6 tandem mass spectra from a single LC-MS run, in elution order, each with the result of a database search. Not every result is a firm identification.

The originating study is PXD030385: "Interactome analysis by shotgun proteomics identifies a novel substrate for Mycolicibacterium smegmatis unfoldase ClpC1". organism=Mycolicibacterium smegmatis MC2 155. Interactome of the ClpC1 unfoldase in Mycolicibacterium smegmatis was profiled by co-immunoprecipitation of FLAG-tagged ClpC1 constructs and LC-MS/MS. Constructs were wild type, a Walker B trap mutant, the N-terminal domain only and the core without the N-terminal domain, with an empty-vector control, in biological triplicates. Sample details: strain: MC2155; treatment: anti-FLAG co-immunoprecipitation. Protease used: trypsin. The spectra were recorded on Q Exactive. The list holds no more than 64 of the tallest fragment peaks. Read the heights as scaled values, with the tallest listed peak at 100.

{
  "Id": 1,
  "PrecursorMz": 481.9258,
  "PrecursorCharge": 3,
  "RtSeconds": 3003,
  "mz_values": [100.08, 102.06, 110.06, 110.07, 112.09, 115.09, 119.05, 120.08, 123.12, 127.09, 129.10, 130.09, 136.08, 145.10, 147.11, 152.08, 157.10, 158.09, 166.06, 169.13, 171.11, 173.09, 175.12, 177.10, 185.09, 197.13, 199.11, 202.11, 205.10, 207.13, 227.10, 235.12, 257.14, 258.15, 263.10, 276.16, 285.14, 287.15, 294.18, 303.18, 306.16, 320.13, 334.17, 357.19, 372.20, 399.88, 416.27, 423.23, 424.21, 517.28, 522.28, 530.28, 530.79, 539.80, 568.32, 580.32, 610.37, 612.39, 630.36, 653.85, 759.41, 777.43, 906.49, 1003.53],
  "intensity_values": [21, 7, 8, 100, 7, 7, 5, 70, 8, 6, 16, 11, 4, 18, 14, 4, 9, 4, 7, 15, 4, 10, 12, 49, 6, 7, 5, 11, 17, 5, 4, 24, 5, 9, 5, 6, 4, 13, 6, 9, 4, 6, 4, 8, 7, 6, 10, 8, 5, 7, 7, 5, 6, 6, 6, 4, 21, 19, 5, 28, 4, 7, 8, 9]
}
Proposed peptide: HFRPEFLNRID (0.85)
Precursor error: +9.5 ppm
Taxon: Mycolicibacterium smegmatis
Peptide ends: one end was not made by the enzyme
Fragment annotation: 110.07 [imm(H)], 120.08 [imm(F)], 653.85 [y10^2+], 1003.53 [y8], 423.23 [b3-18], 777.43 [y6], 517.28 [y4], 102.06 [imm(E)], 112.09 [imm(R-17)], 630.36 [y5], 257.14 [a2], 424.21 [b3-17], 530.28 [internal-FRPE], 285.14 [b2], 334.17 [b5^2+], 580.32 [y9^2+]

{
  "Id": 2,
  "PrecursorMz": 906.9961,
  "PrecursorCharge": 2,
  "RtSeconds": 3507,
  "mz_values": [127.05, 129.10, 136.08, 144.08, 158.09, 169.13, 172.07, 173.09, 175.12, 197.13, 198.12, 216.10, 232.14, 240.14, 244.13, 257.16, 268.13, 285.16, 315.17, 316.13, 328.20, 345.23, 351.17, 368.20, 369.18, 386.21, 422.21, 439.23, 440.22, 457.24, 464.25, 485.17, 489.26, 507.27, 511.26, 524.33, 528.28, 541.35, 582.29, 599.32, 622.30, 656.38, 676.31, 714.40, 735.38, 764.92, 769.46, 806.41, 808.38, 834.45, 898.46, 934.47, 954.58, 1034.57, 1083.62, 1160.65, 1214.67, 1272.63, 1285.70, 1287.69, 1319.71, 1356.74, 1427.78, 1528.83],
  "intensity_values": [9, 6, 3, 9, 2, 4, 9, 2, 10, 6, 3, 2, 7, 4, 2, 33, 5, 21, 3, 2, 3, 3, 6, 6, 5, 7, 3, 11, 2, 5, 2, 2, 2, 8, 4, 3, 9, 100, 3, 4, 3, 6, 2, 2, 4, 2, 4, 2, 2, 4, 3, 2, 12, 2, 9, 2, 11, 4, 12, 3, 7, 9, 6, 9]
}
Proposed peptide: [+57.0215]-NLTAAAMEGKLDPVIGR (0.85)
Precursor error: +11.7 ppm
Taxon: Mycolicibacterium smegmatis
Fragment annotation: 541.35 [y5], 257.16 [a2], 285.16 [b2], 954.58 [y9], 1285.70 [y12], 439.23 [b4-18], 1214.67 [y11], 175.12 [y1], 1528.83 [y15], 1083.62 [y10], 144.08 [a1], 172.07 [b1], 1356.74 [y13], 528.28 [b5], 386.21 [b3], 232.14 [y2], 197.13 [internal-PV], 368.20 [b3-18], 1427.78 [y14], 656.38 [y6], 369.18 [b3-17], 268.13 [b2-17], 457.24 [b4], 769.46 [y7], 599.32 [b6], 1272.63 [b12], 169.13 [internal-PV-28], 511.26 [b5-17], 328.20 [y3-17], 582.29 [b6-17], 524.33 [y5-17], 315.17 [internal-EGK], 345.23 [y3], 244.13 [internal-TAA], 158.09 [y1-17], 173.09 [internal-TA], 714.40 [y14^2+], 764.92 [y15^2+]

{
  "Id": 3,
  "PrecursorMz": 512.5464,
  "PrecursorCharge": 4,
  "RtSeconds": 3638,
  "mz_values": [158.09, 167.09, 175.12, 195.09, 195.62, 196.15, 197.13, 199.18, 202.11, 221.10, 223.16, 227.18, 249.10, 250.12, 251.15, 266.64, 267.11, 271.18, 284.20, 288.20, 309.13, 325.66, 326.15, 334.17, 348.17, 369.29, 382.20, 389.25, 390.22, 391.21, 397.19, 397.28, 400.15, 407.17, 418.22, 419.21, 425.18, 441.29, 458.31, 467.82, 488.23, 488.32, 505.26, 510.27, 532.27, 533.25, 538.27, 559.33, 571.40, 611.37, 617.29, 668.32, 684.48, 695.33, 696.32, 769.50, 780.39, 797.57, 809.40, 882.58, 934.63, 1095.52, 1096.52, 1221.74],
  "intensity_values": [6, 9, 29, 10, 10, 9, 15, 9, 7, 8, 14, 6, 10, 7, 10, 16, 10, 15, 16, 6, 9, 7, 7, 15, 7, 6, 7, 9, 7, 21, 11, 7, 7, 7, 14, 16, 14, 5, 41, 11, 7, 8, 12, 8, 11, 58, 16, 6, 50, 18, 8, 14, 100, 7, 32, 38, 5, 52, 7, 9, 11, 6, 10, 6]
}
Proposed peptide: QLGHNYIGTEHILLGLIR (0.90)
Precursor error: +9.3 ppm
Taxon: Mycolicibacterium smegmatis
Peptide ends: one end was not made by the enzyme
Fragment annotation: 684.48 [y6], 533.25 [b5-17], 797.57 [y7], 571.40 [y5], 458.31 [y4], 696.32 [b6-17], 175.12 [y1], 611.37 [y11^2+], 266.64 [b5-18^2+], 284.20 [internal-LLG], 419.21 [b4-17], 271.18 [a3], 425.18 [internal-GTEH], 223.16 [internal-HI-28], 418.22 [b4-18], 467.82 [y8^2+], 532.27 [b5-18], 934.63 [y8], 267.11 [internal-EH], 195.09 [internal-GH], 249.10 [internal-EH-18], 1096.52 [b10-17], 251.15 [internal-HI], 167.09 [internal-GH-28], 309.13 [internal-GHN], 199.18 [internal-IL-28], 617.29 [b11-17^2+], 809.40 [b7-17], 397.28 [internal-ILLG], 348.17 [b6-18^2+], 695.33 [b6-18], 1095.52 [b10-18], 288.20 [y2], 227.18 [internal-IL], 1221.74 [y11], 158.09 [y1-17], 441.29 [y4-17]

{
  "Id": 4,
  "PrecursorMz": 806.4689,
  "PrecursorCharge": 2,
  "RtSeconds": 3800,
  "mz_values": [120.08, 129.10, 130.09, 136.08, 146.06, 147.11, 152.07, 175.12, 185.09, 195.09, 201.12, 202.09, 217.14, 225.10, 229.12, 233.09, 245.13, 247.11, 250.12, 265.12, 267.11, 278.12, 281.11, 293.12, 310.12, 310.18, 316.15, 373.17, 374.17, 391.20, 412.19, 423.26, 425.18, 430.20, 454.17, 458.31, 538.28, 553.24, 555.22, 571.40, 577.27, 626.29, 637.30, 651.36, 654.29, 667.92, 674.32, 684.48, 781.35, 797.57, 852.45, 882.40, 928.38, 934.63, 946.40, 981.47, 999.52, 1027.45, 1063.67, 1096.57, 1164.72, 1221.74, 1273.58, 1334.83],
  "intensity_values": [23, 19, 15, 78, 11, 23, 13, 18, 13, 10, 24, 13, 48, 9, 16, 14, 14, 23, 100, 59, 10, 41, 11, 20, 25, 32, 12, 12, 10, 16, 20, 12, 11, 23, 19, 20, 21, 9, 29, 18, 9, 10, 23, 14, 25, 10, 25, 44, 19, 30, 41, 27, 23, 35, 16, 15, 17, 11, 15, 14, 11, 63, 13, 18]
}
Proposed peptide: NYIGTEHILLGLIR (0.99)
Precursor error: +5.5 ppm
Taxon: Mycolicibacterium smegmatis
Peptide ends: one end was not made by the enzyme
Fragment annotation: 250.12 [a2], 136.08 [imm(Y)], 1221.74 [y11], 684.48 [y6], 278.12 [b2], 934.63 [y8], 797.57 [y7], 458.31 [y4], 571.40 [y5], 1334.83 [y12], 175.12 [y1], 391.20 [b3], 1063.67 [y9], 1164.72 [y10], 425.18 [internal-GTEH], 667.92 [y12^2+], 374.17 [b3-17]

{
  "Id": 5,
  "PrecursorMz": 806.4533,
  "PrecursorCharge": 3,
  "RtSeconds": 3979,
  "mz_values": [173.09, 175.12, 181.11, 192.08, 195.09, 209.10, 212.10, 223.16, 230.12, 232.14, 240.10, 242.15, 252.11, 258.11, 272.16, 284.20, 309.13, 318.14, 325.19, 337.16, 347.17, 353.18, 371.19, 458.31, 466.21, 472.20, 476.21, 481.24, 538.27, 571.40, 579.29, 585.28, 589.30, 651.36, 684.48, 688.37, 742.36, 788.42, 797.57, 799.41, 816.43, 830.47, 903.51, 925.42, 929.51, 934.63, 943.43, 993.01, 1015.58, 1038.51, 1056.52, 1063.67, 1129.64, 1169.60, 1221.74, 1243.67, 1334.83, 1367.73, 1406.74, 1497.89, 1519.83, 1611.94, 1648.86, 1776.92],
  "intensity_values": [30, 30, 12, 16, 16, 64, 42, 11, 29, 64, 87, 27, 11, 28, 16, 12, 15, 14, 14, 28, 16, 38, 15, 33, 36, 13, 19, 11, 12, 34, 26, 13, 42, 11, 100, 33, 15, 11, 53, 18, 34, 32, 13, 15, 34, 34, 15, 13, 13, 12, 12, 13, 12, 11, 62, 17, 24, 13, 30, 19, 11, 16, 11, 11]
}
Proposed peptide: [+57.0215]-EALQLGHNYIGTEHILLGLIR (0.60)
Fragment annotation: 684.48 [y6], 240.10 [b2-18], 1221.74 [y11], 797.57 [y7], 353.18 [b3-18], 571.40 [y5], 934.63 [y8], 458.31 [y4], 175.12 [y1], 230.12 [a2], 258.11 [b2], 242.15 [internal-LQ], 1334.83 [y12], 1497.89 [y13], 195.09 [internal-GH], 272.16 [internal-IGT], 1611.94 [y14], 309.13 [internal-GHN], 742.36 [b13^2+], 371.19 [b3], 903.51 [y16^2+], 1063.67 [y9], 1015.58 [y18-17^2+], 284.20 [internal-LLG], 252.11 [internal-HN], 651.36 [b6-18], 481.24 [b4-18], 788.42 [b7-18]

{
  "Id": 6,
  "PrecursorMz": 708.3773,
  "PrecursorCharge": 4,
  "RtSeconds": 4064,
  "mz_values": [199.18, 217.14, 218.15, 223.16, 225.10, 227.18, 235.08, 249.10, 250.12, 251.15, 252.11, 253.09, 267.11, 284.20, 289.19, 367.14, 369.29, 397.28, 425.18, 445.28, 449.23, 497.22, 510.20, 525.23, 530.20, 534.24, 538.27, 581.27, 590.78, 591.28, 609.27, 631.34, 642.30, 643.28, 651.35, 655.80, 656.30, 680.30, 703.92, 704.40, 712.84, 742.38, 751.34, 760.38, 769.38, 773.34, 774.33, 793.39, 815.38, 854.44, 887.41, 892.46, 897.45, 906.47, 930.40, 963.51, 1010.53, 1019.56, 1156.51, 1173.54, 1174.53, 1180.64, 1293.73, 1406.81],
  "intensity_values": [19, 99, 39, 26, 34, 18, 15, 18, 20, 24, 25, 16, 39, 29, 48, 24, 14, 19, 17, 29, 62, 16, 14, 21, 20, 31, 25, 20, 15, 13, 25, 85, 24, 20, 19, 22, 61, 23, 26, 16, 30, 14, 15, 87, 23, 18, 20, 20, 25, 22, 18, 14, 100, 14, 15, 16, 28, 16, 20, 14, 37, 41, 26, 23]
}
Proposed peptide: MLN[+0.9840]HNYIGTEHILLGLIHEGEGVAAK (0.85); MLNHN[+0.9840]YIGTEHILLGLIHEGEGVAAK (0.10)
The doubt is over which residue is modified.
Precursor error: +11.2 ppm
Taxon: Mycolicibacterium smegmatis
Fragment annotation (first sequence): 897.45 [y9], 217.14 [a2], 760.38 [y8], 631.34 [y7], 449.23 [y9^2+], 656.30 [b11^2+], 289.19 [y3], 1180.64 [y12], 218.15 [y2], 267.11 [internal-EH], 1174.53 [b10], 225.10 [internal-N[+0.9840]H-28], 712.84 [b12^2+], 284.20 [internal-LLG], 445.28 [y5], 1010.53 [y10], 223.16 [internal-HI-28], 1293.73 [y13], 252.11 [internal-HN], 367.14 [internal-N[+0.9840]HN], 251.15 [internal-HI], 1406.81 [y14], 769.38 [b13^2+], 854.44 [b15^2+], 774.33 [b6], 1156.51 [b10-18], 530.20 [internal-N[+0.9840]HNY], 199.18 [internal-IL-28], 397.28 [internal-ILLG], 227.18 [internal-IL], 249.10 [internal-EH-18], 887.41 [b7], 425.18 [internal-GTEH], 497.22 [b4], 253.09 [internal-N[+0.9840]H], 742.38 [y8-18]